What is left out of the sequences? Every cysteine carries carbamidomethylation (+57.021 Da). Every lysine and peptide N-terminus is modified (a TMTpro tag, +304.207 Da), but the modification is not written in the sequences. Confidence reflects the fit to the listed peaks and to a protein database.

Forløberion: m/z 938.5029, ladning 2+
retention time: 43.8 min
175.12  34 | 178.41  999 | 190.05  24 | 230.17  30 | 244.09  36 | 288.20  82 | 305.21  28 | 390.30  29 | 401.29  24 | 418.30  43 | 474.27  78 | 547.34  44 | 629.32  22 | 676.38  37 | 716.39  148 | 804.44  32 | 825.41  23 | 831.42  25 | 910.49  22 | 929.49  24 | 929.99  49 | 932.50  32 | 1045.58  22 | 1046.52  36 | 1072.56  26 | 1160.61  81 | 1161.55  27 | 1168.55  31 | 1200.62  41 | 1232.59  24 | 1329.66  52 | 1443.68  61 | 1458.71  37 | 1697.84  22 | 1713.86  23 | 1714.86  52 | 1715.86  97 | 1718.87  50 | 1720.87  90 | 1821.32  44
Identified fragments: 175.12 is y1, 288.20 is y2, 305.21 is cleaved tag, 390.30 is a1, 418.30 is b1, 474.27 is y4, 547.34 is b2, 676.38 is b3, 716.39 is y6, 804.44 is b4, 831.42 is y7, 929.49 is precursor-H2O++, 929.99 is precursor-NH3++, 932.50 is b5, 1045.58 is b6, 1072.56 is y9, 1160.61 is b7, 1200.62 is y10, 1329.66 is y11, 1458.71 is y12
Match: LEEQQLDIEGELR, confident
Modified residues: only the fixed ones; Molecular formula: C74[13C]7H135N19[15N]2O29; Calculated mass: 1874.9910 Da; Share of listed intensity explained: 35%; Bond coverage: 10 of 12; Protein: MICAL-like protein 2 (MICALL2, Q8IY33); Location: 807-819; Organism: Homo sapiens; Neutral mass: 1874.991 Da

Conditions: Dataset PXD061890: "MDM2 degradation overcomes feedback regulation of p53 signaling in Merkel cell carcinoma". Organism: Homo sapiens. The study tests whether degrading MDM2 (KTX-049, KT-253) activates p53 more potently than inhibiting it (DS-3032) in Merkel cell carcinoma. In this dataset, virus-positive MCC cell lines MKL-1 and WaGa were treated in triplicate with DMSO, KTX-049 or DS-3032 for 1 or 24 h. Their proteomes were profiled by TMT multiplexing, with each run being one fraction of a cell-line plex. Protease used: trypsin. Spectra from Orbitrap Fusion Lumos, fragmentation method HCD.